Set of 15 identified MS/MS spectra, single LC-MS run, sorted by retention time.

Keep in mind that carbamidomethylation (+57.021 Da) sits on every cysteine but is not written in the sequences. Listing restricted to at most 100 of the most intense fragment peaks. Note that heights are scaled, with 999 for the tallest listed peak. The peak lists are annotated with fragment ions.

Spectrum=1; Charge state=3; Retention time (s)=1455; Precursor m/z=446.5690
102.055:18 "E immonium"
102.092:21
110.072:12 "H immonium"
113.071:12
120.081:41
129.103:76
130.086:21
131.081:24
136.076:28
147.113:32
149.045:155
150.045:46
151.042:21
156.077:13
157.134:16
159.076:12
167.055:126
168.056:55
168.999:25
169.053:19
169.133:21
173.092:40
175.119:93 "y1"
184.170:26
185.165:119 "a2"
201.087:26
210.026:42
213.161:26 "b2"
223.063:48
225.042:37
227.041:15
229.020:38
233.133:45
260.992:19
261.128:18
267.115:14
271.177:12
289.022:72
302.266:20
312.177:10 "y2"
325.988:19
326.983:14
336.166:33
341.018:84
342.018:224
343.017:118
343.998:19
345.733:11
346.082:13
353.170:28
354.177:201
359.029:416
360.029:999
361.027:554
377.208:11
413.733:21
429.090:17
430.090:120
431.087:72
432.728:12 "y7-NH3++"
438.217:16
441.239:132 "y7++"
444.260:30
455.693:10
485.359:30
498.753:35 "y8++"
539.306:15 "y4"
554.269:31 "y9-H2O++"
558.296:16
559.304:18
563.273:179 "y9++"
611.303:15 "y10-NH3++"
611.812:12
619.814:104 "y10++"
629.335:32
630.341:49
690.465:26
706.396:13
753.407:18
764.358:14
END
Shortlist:
1. VIEDARDNLHR: 90%
Molecular formula: C55H92N20O19
Calculated monoisotopic mass: 1336.6848 Da
Error: +0.3 ppm
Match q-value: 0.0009
Protein: ENTH domain-containing protein (Esi_0080_0032, D7G799)
Protein's organism: Ectocarpus siliculosus

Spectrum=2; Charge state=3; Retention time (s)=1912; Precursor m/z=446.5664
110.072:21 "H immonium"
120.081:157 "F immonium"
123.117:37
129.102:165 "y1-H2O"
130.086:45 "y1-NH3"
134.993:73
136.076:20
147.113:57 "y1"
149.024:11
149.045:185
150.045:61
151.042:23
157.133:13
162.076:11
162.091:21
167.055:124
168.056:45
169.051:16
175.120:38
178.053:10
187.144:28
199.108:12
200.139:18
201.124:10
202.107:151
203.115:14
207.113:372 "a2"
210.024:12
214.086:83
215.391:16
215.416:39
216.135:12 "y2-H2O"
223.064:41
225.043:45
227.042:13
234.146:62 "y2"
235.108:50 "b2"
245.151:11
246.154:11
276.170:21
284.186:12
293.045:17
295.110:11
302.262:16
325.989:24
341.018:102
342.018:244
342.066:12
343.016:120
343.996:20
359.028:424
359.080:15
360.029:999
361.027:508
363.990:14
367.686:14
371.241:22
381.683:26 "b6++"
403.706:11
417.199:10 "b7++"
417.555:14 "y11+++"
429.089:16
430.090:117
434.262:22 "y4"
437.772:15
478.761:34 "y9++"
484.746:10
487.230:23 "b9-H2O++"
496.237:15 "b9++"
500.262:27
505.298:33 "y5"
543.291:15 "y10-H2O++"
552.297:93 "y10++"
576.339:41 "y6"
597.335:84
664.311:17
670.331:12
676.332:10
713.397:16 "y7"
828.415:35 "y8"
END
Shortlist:
1. SFFKDHAASLSK: 99%
Molecular formula: C61H92N16O18
Calculated monoisotopic mass: 1336.6776 Da
Error: -0.1 ppm
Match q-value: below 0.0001
Protein: transketolase (Esi_0002_0327, D7FQF5)
Protein's organism: Ectocarpus siliculosus

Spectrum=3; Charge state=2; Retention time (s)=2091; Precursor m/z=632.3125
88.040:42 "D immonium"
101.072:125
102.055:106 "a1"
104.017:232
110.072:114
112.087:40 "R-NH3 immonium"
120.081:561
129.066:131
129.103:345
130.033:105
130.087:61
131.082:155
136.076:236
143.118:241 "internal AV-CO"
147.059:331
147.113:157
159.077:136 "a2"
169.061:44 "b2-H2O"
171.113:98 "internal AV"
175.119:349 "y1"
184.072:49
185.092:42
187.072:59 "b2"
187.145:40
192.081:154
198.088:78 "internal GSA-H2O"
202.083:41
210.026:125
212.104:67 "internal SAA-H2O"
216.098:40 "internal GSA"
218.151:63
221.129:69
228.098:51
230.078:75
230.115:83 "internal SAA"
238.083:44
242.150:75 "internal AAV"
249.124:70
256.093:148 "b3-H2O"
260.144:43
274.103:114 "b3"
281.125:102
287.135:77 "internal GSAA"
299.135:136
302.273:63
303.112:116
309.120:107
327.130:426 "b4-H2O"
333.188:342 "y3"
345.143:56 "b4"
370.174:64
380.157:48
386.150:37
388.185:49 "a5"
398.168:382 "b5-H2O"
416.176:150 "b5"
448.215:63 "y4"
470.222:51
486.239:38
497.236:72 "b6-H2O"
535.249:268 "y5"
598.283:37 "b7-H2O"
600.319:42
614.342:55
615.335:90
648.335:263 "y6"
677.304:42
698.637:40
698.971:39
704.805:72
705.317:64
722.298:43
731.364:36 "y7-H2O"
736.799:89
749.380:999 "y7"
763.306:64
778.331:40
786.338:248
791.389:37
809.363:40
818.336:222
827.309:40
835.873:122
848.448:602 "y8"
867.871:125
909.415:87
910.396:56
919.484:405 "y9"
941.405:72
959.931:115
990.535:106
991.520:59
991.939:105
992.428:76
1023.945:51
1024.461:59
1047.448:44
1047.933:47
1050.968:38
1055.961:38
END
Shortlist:
1. EGSAAVTLSDGTR: 99%
Molecular formula: C50H86N16O22
Calculated monoisotopic mass: 1262.6103 Da
Error: +0.1 ppm
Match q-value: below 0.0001
Protein: Calcium/calmodulin-dependent protein kinase IV (PK, D8LEH8)
Protein's organism: Ectocarpus siliculosus

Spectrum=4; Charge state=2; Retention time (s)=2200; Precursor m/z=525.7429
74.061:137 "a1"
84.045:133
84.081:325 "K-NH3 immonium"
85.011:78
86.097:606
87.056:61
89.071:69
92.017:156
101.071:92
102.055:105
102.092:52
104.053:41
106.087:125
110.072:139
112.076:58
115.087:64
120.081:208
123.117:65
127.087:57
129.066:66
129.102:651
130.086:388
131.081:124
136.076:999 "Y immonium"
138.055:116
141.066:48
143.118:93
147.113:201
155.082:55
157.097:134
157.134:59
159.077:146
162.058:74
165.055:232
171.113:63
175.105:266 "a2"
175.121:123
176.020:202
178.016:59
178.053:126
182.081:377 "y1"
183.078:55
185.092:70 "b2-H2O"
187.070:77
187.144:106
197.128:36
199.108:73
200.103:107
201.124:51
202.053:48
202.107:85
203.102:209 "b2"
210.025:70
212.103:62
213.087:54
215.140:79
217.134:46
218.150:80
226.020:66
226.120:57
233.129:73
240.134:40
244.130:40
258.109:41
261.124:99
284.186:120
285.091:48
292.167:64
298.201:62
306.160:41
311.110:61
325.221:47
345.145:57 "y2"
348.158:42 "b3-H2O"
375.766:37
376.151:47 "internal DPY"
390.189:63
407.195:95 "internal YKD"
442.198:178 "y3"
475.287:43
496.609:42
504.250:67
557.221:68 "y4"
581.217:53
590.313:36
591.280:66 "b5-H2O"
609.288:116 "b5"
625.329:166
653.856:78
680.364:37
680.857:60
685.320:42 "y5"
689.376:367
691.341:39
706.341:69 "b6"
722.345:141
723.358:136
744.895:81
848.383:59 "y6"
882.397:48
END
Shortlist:
1. TTYKDPYY: 99%
Molecular formula: C50H67N9O16
Calculated monoisotopic mass: 1049.4706 Da
Error: +0.6 ppm
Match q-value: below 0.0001

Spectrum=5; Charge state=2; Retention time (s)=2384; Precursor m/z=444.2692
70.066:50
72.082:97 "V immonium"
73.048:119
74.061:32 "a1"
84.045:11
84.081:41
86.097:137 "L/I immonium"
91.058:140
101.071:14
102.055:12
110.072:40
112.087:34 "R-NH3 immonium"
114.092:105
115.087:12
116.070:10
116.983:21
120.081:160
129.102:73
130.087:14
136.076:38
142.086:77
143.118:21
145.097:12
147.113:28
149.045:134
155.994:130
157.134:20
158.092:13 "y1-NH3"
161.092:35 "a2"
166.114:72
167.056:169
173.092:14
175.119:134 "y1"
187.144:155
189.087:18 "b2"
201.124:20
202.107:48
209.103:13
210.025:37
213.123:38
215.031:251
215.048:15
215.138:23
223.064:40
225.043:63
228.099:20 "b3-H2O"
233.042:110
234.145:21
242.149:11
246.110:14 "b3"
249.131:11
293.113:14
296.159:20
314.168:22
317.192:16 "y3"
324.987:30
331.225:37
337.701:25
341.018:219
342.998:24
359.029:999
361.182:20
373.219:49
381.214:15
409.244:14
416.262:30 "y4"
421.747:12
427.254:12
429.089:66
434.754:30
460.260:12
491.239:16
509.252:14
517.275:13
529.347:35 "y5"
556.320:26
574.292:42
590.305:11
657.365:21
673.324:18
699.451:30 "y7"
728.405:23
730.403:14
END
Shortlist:
1. TSGLLVAAR: 90%
Molecular formula: C38H70N12O12
Calculated monoisotopic mass: 886.5236 Da
Error: +0.3 ppm
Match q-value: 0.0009
Protein: Cell death suppressor protein (PAO-like, D8LGA0)
Protein's organism: Ectocarpus siliculosus

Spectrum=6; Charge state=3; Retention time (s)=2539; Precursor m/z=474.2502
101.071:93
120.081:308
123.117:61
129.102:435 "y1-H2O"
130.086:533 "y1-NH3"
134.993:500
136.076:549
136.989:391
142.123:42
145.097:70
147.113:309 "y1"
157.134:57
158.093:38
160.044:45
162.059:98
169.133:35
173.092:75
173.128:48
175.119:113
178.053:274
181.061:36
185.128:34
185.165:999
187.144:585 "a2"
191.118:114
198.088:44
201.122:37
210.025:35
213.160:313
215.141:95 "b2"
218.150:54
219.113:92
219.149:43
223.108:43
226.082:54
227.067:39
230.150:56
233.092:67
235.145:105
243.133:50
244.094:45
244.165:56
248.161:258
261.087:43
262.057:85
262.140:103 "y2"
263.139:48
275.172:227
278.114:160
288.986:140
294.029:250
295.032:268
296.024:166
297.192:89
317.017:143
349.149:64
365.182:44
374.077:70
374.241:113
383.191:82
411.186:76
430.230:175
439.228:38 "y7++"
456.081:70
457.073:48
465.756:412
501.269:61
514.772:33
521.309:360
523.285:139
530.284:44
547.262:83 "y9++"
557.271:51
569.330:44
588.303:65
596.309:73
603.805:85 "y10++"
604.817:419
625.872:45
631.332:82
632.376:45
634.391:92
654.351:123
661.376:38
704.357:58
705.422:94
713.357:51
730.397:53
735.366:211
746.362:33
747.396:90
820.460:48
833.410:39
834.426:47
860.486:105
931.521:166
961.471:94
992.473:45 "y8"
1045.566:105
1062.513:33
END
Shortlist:
1. TILTDNKELMDK: 90%
Molecular formula: C60H105N15O22S
Calculated monoisotopic mass: 1419.7279 Da
Error: +0.6 ppm
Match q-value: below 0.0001
Protein: FtsH protease (FTSH, D8LBE1)
Protein's organism: Ectocarpus siliculosus

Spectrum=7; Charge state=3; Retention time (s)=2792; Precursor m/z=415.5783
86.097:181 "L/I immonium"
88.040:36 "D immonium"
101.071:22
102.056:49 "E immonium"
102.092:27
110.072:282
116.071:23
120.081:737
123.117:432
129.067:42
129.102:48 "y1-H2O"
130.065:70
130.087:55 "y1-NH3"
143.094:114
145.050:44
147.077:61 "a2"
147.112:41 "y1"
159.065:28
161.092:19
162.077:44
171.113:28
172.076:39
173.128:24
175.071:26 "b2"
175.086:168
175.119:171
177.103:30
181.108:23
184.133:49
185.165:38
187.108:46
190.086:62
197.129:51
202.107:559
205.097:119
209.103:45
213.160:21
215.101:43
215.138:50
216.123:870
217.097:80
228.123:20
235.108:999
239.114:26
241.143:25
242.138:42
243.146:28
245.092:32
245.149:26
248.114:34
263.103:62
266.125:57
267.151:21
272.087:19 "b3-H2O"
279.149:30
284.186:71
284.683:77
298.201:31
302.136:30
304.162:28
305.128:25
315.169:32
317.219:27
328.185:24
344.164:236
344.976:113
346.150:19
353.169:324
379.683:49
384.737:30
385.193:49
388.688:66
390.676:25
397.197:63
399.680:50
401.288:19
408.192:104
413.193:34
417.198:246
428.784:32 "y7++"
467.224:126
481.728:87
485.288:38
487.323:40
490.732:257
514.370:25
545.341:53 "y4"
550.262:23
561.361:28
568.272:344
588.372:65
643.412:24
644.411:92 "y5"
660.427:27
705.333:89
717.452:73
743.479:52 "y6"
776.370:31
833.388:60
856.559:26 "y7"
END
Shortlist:
1. SSDVLVVELRK: 90%
Molecular formula: C54H97N15O18
Calculated monoisotopic mass: 1243.7136 Da
Error: -0.4 ppm
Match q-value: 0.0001
Protein: Rieske (2Fe-2S) domain-containing protein (Esi_0120_0020, D7FIF7)
Protein's organism: Ectocarpus siliculosus
Looks chimeric with: DFFGAHTYER (3+), giving 175.119 [y1] | 263.103 [b2] | 304.162 [y2] | 467.224 [y3] | 568.272 [y4] | 705.333 [y5] | 776.370 [y6] | 833.388 [y7]

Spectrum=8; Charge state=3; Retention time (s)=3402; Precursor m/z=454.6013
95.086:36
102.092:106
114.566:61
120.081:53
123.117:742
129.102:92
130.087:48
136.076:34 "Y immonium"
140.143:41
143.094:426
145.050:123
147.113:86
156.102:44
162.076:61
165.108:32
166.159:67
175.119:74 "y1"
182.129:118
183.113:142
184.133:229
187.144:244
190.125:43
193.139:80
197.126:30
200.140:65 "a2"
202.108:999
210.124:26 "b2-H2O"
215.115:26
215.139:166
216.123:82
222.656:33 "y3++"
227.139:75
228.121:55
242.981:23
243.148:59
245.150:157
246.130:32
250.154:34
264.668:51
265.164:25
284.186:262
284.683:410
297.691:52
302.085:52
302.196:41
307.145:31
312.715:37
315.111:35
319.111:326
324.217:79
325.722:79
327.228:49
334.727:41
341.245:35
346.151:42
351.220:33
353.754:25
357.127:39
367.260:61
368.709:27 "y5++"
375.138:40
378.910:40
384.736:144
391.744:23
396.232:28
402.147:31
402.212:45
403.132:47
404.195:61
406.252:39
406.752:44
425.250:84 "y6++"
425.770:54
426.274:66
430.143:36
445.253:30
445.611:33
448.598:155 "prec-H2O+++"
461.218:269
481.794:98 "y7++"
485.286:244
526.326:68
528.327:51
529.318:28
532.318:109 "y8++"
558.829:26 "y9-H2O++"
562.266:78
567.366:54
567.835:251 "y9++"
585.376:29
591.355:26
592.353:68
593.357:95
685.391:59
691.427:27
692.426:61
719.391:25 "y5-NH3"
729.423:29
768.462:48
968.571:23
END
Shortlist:
1. QVATLLYELRR: 90%
Molecular formula: C61H104N18O17
Calculated monoisotopic mass: 1360.7827 Da
Error: -0.4 ppm
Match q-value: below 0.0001
Protein: acetyl-CoA C-acyltransferase (ACAA, D7FX87)
Protein's organism: Ectocarpus siliculosus

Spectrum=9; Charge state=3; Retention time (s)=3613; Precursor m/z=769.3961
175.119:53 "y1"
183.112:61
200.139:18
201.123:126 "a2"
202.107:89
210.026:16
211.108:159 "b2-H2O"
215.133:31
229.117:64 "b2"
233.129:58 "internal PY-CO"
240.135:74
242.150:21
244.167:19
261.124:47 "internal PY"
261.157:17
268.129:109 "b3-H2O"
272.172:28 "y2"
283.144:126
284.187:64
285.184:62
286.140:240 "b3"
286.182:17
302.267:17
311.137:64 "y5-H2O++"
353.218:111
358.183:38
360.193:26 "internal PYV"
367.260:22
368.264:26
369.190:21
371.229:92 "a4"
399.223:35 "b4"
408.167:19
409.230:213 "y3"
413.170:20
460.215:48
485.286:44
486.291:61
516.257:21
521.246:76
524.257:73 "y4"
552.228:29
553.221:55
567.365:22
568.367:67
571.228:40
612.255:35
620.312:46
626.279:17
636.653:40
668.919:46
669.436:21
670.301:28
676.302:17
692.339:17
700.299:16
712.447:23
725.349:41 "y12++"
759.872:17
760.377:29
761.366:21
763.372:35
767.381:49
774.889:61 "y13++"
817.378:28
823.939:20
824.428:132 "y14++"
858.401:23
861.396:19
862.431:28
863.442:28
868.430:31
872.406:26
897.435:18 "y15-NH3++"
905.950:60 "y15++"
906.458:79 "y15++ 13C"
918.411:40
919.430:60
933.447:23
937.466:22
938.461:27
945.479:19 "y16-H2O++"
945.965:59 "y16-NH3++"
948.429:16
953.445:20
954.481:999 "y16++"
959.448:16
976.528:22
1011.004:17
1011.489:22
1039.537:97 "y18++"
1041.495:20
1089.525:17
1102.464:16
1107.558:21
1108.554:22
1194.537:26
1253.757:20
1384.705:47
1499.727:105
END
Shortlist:
1. EVGIPYVVVR[Methyl]PCGLNDDHPR: 98%
Molecular formula: C101H160N30O30S
Calculated monoisotopic mass: 2305.1637 Da
Error: +1.2 ppm
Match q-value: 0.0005
Protein: NAD(P)-binding domain-containing protein (Esi_0120_0054, D7FIH3)
Protein's organism: Ectocarpus siliculosus

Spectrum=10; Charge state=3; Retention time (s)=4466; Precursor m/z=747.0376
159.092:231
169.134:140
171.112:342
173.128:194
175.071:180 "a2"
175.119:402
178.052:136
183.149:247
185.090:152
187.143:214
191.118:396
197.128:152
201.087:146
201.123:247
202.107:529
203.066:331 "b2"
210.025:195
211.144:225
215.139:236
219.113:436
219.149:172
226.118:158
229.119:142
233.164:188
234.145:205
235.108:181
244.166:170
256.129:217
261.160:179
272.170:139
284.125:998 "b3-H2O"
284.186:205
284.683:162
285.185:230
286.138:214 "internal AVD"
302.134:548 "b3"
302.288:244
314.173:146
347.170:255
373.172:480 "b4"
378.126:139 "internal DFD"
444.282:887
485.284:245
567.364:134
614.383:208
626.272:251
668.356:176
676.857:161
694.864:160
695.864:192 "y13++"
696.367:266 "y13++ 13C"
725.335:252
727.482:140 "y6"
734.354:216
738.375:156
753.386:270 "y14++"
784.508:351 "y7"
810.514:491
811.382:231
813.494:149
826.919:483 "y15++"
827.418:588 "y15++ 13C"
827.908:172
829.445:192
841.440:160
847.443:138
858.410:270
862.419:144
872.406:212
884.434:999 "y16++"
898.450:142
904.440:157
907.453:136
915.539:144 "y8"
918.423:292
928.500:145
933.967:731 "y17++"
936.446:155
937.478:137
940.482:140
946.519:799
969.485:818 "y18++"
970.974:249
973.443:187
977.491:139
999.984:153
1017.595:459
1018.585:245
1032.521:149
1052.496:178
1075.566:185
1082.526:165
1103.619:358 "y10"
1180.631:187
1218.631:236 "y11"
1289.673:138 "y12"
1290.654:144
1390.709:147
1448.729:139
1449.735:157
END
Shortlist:
1. DSVAVDFDTADSTMGPLRITK: 99%
Molecular formula: C95H155N25O35S
Calculated monoisotopic mass: 2238.0838 Da
Error: +3.2 ppm
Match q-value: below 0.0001
Protein: Adhesin domain-containing protein (Esi_0024_0144, D8LJ91)
Protein's organism: Ectocarpus siliculosus

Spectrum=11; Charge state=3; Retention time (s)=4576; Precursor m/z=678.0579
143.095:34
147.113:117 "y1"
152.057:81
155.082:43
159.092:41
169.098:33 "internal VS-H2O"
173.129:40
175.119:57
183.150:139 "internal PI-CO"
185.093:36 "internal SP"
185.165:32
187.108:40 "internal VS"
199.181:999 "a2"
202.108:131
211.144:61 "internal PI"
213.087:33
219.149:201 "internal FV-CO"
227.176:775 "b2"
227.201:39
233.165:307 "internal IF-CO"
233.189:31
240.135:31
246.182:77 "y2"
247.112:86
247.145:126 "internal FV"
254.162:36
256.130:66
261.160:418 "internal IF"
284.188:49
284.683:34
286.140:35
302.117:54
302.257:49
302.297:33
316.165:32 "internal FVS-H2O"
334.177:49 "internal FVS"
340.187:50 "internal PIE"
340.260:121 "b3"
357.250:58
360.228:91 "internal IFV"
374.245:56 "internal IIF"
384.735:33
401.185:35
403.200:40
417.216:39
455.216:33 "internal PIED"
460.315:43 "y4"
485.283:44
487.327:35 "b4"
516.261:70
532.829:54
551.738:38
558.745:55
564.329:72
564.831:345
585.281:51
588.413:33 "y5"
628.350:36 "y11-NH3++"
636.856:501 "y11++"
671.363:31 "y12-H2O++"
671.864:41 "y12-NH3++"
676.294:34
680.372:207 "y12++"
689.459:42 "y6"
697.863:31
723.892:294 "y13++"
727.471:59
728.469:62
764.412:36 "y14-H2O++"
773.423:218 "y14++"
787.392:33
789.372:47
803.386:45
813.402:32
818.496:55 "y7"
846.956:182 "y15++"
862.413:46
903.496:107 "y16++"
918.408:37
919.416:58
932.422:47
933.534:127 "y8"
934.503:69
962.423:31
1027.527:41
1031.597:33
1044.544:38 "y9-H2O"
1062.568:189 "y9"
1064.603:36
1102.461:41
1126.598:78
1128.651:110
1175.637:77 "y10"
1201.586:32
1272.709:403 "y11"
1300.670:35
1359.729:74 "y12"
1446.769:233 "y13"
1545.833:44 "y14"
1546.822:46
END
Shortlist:
1. IIIFVSSPIEDETKTLVK: 99%
Molecular formula: C94H158N20O29
Calculated monoisotopic mass: 2031.1504 Da
Error: +0.7 ppm
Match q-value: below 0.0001
Protein: VWFA domain-containing protein (Esi_0128_0055, D8LDZ0)
Protein's organism: Ectocarpus siliculosus

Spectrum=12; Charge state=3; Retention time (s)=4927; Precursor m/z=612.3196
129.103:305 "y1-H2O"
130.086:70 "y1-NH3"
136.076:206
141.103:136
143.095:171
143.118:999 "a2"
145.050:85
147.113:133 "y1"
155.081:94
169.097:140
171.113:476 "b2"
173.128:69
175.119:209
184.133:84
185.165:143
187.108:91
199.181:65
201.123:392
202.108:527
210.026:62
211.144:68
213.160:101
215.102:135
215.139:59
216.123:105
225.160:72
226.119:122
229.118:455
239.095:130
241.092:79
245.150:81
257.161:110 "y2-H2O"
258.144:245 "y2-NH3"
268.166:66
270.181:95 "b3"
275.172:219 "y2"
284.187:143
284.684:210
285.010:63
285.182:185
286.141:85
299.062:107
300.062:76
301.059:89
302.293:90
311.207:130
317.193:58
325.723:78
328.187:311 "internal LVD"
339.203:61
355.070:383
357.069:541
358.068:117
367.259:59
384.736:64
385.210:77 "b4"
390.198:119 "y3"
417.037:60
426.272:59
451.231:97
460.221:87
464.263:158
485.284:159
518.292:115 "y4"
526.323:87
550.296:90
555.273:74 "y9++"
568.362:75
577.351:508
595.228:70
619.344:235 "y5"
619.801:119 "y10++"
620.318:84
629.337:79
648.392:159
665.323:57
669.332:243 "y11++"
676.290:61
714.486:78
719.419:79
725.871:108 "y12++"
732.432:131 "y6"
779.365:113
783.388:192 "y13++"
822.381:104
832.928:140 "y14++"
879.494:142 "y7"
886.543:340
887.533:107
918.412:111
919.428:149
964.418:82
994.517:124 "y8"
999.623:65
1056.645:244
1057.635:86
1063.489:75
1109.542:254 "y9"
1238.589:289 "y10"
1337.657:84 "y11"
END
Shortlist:
1. GLVDLVEDDFLTKDQK: 99%
Molecular formula: C81H131N19O29
Calculated monoisotopic mass: 1833.9360 Da
Error: +0.5 ppm
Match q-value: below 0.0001
Protein: Large ribosomal subunit protein bL17c (Esi_0008_0078, D7G6X7)
Protein's organism: Ectocarpus siliculosus

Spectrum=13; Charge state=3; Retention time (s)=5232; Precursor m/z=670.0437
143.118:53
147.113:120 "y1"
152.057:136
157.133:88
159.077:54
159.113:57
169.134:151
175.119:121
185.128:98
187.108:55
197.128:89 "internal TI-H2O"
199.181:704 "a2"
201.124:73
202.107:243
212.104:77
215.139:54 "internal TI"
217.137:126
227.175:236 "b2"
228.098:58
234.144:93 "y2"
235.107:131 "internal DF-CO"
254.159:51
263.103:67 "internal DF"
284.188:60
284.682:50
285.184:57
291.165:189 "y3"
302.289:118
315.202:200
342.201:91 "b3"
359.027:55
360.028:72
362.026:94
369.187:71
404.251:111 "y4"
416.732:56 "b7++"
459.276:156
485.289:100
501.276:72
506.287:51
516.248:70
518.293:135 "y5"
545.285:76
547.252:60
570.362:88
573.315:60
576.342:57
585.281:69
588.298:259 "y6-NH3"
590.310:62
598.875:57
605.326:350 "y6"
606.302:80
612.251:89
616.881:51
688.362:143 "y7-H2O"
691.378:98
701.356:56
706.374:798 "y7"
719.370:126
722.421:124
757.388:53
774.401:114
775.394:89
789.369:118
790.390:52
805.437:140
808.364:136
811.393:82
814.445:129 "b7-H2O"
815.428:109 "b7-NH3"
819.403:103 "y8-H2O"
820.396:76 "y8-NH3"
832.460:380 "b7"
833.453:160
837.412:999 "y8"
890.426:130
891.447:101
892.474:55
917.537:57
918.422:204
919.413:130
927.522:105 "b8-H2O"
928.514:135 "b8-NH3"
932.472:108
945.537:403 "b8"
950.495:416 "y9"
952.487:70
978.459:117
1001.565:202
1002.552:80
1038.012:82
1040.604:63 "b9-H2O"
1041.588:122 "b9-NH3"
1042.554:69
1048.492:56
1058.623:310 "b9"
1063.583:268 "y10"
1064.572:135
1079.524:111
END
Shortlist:
1. IIDFKNTILIMTSNLGSK: 99%
Molecular formula: C90H154N22O27S
Calculated monoisotopic mass: 2007.1074 Da
Error: +0.9 ppm
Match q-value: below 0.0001
Protein: ATP-dependent Clp protease ATP-binding subunit clpA homolog (clpC, D1J7B8)
Protein's organism: Ectocarpus siliculosus

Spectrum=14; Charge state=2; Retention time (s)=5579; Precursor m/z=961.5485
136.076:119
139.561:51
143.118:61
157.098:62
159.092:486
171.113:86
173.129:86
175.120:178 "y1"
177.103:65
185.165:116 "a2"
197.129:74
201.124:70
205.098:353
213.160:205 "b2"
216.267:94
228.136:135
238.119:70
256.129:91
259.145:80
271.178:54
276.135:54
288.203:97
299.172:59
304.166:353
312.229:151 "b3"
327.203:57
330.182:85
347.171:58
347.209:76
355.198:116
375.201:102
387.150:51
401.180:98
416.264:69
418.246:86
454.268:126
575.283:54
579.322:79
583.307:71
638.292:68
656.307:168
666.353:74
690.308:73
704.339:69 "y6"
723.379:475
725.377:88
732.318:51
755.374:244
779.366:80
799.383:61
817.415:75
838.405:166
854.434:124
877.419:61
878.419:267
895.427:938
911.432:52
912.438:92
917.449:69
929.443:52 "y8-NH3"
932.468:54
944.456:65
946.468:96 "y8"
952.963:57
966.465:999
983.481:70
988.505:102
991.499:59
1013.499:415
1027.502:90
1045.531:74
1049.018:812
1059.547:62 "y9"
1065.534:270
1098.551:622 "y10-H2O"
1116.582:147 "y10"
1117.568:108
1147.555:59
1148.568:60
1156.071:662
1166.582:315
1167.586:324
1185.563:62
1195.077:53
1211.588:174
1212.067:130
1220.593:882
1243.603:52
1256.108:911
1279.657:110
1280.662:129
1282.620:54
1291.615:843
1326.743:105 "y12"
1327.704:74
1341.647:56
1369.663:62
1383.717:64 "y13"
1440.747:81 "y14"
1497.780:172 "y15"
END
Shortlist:
1. LVVIGGGPIGLELAQAMQR: 90%
Molecular formula: C85H148N24O24S
Calculated monoisotopic mass: 1921.0819 Da
Error: +0.3 ppm
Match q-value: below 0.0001
Protein: Mercuric reductase A (Esi_0098_0083, D7G9I3)
Protein's organism: Ectocarpus siliculosus

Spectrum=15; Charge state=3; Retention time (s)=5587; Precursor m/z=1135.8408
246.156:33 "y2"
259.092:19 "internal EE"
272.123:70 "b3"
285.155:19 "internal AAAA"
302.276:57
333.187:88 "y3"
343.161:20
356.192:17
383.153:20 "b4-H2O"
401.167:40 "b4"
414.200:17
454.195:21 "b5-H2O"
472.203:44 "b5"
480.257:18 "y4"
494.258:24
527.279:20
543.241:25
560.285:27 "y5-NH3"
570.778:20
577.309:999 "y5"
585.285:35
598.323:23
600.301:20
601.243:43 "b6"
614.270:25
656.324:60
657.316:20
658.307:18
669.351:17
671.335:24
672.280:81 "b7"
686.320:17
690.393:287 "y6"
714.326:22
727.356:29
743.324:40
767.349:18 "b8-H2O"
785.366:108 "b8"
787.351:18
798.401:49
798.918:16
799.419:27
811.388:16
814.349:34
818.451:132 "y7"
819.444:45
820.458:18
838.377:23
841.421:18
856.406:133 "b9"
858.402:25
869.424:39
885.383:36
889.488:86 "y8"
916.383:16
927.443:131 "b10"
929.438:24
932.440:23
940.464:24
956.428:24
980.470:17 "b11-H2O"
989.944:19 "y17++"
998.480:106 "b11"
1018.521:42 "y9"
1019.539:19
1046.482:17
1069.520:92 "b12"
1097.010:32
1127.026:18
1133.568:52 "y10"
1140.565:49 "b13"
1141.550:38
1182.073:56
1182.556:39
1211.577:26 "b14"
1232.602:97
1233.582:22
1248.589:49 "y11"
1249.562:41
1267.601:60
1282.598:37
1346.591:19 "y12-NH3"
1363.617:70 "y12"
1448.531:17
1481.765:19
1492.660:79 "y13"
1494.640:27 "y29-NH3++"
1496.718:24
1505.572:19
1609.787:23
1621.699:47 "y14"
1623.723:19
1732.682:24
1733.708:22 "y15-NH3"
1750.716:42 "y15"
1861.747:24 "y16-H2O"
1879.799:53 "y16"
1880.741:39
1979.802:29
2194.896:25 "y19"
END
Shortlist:
1. AEAEAEALAAAAAASEVEEEEDDDEAQLPFSAR: 99%
Molecular formula: C141H217N37O61
Calculated monoisotopic mass: 3404.5016 Da
Error: -0.3 ppm
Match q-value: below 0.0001
Protein: ABC transporter-like (Esi_0120_0048, D7FIH0)
Protein's organism: Ectocarpus siliculosus

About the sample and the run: Sample species: Ectocarpus siliculosus. Experimental condition: strain: Ec32; material: histones from isolated nuclei; extract: acid-extracted histones, SDS-PAGE gel band, protease digest. The proteins were cleaved with trypsin. The fragmentation method was HCD, and the measurements were made on Q Exactive HF-X.